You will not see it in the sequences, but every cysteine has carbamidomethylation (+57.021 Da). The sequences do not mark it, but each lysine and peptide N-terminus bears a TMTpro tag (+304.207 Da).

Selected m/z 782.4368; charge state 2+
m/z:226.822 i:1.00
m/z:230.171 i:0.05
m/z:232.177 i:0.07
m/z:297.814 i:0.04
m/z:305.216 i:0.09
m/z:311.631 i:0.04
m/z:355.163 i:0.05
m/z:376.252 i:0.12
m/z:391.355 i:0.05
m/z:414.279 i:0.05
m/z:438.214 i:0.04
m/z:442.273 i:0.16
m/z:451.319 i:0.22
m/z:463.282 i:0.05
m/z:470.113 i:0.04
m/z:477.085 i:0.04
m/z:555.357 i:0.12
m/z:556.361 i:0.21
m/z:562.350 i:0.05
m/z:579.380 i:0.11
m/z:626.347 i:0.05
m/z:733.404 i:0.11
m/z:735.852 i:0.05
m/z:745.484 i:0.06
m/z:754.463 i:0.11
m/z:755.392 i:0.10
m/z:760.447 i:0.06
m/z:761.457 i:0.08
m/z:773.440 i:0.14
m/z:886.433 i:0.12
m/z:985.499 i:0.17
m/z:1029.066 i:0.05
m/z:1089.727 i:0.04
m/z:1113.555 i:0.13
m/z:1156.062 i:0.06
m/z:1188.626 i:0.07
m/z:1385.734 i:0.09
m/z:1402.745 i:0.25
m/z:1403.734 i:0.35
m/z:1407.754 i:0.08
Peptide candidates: {"ASYEMVQK": "99%"}
PTMs: only the fixed ones; Molecular formula: C57[13C]14H116N12[15N]4O20S; Calculated monoisotopic mass: 1562.8624 Da; Explained intensity: 30%; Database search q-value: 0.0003
Peak identities:
305.216  cleaved tag
376.252  b1
451.319  y1
463.282  b2
562.350  y2-NH3
579.380  y2
626.347  b3
755.392  b4
773.440  precursor-H2O²⁺
886.433  b5
985.499  b6
1113.555  b7
1188.626  y7

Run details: Enzyme: trypsin. What were the spectra measured on? Orbitrap Fusion Lumos.